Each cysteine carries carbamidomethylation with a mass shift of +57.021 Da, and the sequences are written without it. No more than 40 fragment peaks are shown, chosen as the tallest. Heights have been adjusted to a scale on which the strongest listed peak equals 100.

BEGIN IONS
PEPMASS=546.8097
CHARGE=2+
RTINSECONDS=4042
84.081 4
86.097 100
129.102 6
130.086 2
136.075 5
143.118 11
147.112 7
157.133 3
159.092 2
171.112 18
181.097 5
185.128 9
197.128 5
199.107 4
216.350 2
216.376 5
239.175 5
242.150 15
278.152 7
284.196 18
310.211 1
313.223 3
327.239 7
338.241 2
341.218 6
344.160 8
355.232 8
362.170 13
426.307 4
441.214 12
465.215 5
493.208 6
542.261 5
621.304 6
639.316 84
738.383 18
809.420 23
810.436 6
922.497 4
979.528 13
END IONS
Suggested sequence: LGLAVPTYMK - 99%
Chemical formula: C51H85N11O13S
Calculated mass: 1091.6049 Da
Precursor mass error: -0.1 ppm
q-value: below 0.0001
Protein match: ABC transporter permease/substrate binding protein (IGS65_002940, A0AAX1K4T5)
Residues: 405-414
Precursor neutral mass: 1091.605 Da
Identified fragments:
immonium L/I	86.10
y5	639.32
y7	809.42
b2	171.11
b3	284.20
y6	738.38
int GLA	242.15
int PTY	362.17
y9	979.53
y3	441.21
a2	143.12
int LA	185.13
int PTY-H2O	344.16
b4	355.23
y2	278.15
y1	147.11
a4	327.24
int GLAV	341.22
int PTYM	493.21
y1-H2O	129.10
y5-H2O	621.30
immonium Y	136.08
int VP	197.13
int PT-H2O	181.10
y4	542.26
immonium K-NH3	84.08
y8	922.50
int PT	199.11
int LA-CO	157.13
y1-NH3	130.09

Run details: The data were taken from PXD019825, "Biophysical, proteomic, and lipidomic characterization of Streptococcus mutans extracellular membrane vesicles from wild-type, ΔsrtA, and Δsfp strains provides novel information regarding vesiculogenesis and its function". The sample was taken from Streptococcus mutans serotype C. The sample: material: cytoplasmic membrane; medium: Terleckyj defined medium; genotype: sfp deletion. Protein cleavage by trypsin. Recorded on Q Exactive HF.